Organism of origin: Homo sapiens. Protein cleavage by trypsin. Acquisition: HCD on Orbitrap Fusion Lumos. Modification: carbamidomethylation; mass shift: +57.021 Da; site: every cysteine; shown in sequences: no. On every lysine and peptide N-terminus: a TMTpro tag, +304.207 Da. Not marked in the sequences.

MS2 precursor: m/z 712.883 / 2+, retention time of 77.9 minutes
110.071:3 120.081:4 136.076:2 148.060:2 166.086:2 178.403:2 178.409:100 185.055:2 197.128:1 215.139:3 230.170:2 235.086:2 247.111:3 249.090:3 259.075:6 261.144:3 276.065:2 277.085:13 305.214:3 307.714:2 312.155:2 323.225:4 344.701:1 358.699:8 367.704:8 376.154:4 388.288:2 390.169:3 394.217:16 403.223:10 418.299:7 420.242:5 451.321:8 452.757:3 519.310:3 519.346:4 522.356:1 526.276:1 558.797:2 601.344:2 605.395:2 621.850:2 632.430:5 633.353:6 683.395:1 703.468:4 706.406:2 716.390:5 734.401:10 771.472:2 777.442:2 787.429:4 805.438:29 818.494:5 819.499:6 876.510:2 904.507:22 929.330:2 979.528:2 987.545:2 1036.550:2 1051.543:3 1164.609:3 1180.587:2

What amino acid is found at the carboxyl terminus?
That is leucine or isoleucine (L/I).

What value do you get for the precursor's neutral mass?
The m/z less the proton mass (1.00728), all multiplied by 2, is 1423.751 Da.

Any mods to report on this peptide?
Yes, it carries oxidation on M7.

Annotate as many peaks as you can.
ion	m/z
b1	420.242
b2	519.310
b3	633.353
b4	734.401
b5	805.438
b6	904.507
b7	1051.543
b8	1180.587
b4-H2O	716.390
b5-H2O	787.429
b7-CH4SO	987.545
a4	706.406
a5	777.442
a6	876.510
int. VM[Oxidation]E	376.154
int. M[Oxidation]EL	390.169
cleaved tag	305.214

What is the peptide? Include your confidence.
DVNTAVM[Oxidation]ELL 99%

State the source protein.
Phosphoribosyl pyrophosphate synthase-associated protein 1 (PRPSAP1, Q14558), residues 69 to 78.